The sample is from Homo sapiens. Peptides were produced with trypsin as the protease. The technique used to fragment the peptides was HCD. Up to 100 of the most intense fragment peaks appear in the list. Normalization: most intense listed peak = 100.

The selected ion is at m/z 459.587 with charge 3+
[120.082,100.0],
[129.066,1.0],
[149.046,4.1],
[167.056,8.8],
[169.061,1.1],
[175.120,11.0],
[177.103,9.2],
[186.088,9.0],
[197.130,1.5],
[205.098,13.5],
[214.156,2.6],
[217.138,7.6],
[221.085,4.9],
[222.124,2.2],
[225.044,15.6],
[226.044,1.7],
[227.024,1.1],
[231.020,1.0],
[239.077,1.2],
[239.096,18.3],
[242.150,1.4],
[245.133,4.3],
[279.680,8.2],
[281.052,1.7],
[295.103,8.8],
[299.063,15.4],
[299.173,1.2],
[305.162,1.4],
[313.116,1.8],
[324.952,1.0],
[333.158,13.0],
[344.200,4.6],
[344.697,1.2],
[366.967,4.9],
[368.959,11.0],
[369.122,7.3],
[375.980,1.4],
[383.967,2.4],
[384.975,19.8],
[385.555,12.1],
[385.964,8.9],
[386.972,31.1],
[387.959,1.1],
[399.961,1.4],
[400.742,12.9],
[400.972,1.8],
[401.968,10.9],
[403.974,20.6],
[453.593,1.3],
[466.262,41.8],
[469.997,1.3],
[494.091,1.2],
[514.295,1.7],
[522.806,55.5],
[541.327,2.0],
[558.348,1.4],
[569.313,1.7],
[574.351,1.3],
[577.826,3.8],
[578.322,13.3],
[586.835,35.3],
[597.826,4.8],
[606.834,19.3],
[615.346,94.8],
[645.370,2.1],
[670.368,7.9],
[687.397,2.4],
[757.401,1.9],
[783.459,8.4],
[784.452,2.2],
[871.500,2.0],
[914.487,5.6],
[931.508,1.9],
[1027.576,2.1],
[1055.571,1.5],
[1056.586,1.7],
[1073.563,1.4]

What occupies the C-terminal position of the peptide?
Residue: arginine (R).

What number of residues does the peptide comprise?
It contains 11 residues.

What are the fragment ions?
imm F at 120.082, y1+ at 175.120, a2+ at 177.103, int. GQ at 186.088, b2+ at 205.098, int. QI-CO at 214.156, int. IM-CO at 217.138, int. QI at 242.150, int. IM at 245.133, y4++ at 279.680, int. GQI at 299.173, a3+ at 305.162, b3+ at 333.158, y5++ at 344.200, y6++ at 400.742, y7++ at 466.262, y8-NH3++ at 514.295, y8++ at 522.806, y4-NH3+ at 541.327, y4+ at 558.348, y9-H2O++ at 577.826, y9-NH3++ at 578.322, y9++ at 586.835, y10-NH3++ at 606.834, y10++ at 615.346, y5-NH3+ at 670.368, y5+ at 687.397, y7-NH3+ at 914.487, y8-NH3+ at 1027.576

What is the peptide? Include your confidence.
FGQIMIENLRR
Confidence: very strong